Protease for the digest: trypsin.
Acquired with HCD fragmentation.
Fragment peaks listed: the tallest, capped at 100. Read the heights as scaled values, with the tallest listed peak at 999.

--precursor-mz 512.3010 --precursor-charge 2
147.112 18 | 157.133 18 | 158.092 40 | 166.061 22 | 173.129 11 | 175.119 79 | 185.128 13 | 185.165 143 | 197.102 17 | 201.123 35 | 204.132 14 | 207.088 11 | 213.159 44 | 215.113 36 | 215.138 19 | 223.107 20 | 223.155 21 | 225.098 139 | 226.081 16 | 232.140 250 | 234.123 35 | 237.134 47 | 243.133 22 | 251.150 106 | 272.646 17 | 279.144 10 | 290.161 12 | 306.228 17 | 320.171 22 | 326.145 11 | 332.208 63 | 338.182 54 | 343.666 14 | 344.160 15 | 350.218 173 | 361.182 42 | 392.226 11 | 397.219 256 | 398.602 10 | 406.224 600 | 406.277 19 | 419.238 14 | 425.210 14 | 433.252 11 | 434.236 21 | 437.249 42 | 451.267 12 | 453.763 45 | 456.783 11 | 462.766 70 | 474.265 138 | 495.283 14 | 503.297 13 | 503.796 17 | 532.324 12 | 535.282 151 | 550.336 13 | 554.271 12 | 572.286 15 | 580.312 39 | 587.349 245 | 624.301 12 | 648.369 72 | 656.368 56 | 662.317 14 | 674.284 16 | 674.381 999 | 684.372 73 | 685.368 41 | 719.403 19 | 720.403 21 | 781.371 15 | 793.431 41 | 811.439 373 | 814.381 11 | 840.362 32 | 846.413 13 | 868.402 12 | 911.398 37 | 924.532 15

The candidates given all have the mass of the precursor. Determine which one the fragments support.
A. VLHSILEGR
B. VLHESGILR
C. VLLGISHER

(A)

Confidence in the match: high
Matched peaks:
175.119	y1
232.140	y2
361.182	y3
474.265	y4
587.349	y5
674.381	y6
811.439	y7
406.224	y7++
924.532	y8
462.766	y8++
213.159	b2
350.218	b3
437.249	b4
550.336	b5
158.092	y1-NH3
215.113	y2-NH3
656.368	y6-H2O
793.431	y7-H2O
397.219	y7-H2O++
453.763	y8-H2O++
419.238	b4-H2O
532.324	b5-H2O
185.165	a2
503.297	parent-H2O++
173.129	int. SI-CO
197.102	int. HS-CO
201.123	int. SI
207.088	int. HS-H2O
215.138	int. LE-CO
223.155	int. LH-CO
225.098	int. HS
243.133	int. LE
251.150	int. LH
320.171	int. LHS-H2O
338.182	int. LHS
451.267	int. LHSI